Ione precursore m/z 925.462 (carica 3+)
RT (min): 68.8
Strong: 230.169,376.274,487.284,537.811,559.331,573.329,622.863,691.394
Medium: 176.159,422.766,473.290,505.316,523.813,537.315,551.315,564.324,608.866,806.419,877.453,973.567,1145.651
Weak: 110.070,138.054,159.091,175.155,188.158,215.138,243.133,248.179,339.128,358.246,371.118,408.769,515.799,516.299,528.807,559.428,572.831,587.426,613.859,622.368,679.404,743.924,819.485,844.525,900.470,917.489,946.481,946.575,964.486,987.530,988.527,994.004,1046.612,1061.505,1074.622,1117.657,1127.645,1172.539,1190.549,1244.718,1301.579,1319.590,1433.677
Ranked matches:
1. (tmt)-K(tmt)QEETAVLEEDS(ph)ADWEK(tmt) (confidence 99%)
PTMs: a TMT 6/10/11-plex tag on the N-terminus, a TMT 6/10/11-plex tag on K1, phosphorylation on S12 and a TMT 6/10/11-plex tag on K17
Elemental formula: C109[13C]12H192N24[15N]3O44P
Calculated monoisotopic mass: 2773.3668 Da
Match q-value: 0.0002
Taxon: Homo sapiens
Ion assignments:
| m/z | ion |
|---|---|
| 573.329 | b6++ |
| 537.811 | b5++ |
| 230.169 | whole tag |
| 622.863 | b7++ |
| 376.274 | y1+ |
| 691.394 | y3+ |
| 487.284 | b4++ |
| 505.316 | y2+ |
| 1145.651 | b6+ |
| 564.324 | b6-H2O++ |
| 422.766 | b3++ |
| 806.419 | y4+ |
| 877.453 | y5+ |
| 973.567 | b4+ |
| 1244.718 | b7+ |
| 679.404 | b8++ |
| 1074.622 | b5+ |
| 743.924 | b9++ |
| 159.091 | immonium W |
| 528.807 | b5-H2O++ |
| 946.481 | y6-H3PO4+ |
| 1319.590 | y9-H3PO4+ |
| 1061.505 | y7-H3PO4+ |
| 1190.549 | y8-H3PO4+ |
| 587.426 | b1+ |
| 1117.657 | a6+ |
| 900.470 | b12-H3PO4++ |
| 844.525 | b3+ |
| 559.428 | a1+ |
| 1127.645 | b6-H2O+ |
| 613.859 | b7-H2O++ |
| 243.133 | internal-LE |
| 215.138 | internal-LE-CO |
| 358.246 | b2++ |

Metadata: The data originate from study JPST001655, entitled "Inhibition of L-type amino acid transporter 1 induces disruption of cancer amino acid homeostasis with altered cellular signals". Organism: Homo sapiens. Conditions of this sample: material: biliary tract cancer cells; strain: KKU-100; time: 30 min; extract: Fe(III)-IMAC phosphopeptide enrichment. For digestion, trypsin was used. Analysis was carried out on Q Exactive.